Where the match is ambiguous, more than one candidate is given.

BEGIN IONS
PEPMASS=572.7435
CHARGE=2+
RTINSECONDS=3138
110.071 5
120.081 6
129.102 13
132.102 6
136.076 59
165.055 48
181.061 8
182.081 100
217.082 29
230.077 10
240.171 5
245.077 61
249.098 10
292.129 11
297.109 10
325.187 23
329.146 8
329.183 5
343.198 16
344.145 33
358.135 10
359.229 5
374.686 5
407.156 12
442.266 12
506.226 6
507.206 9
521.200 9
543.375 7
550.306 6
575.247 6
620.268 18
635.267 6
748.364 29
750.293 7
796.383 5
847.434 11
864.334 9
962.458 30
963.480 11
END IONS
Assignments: 182.08 y1+ +Y; 245.08 b2+ +DE; 344.15 b3+ +V; 507.21 b4+ +Y; 635.27 b5+ +Q; 750.29 b6+ +D; 864.33 b7+ +N; 620.27 y5-H2O+; 217.08 a2+; 230.08 int. DN; 292.13 int. YQ; 329.15 int. DNV; 358.14 int. QDN; 407.16 int. YQD; 506.23 int. VYQD; 521.20 int. YQDN; 136.08 Imm-Y
Suggested sequence: DEVYQDNVY [very strong]
PTMs: none | Elemental formula: C50H69N11O20 | Calculated monoisotopic mass: 1143.4720 Da | Error: +0.4 ppm | Matched intensity: 58% | Bonds covered: 7 of 8 | Stretches of unproven order: D1-E2

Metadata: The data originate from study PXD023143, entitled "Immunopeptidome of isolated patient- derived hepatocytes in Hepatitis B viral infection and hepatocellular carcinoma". Derived from Homo sapiens. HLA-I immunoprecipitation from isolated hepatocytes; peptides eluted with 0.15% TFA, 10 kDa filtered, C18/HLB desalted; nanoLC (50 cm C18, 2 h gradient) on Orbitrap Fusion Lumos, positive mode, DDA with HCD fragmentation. Sample details: extract: HLA-I bound peptides (immunoprecipitation). No protease was used to prepare these peptides. Instrument and fragmentation method: Orbitrap Fusion Lumos, HCD.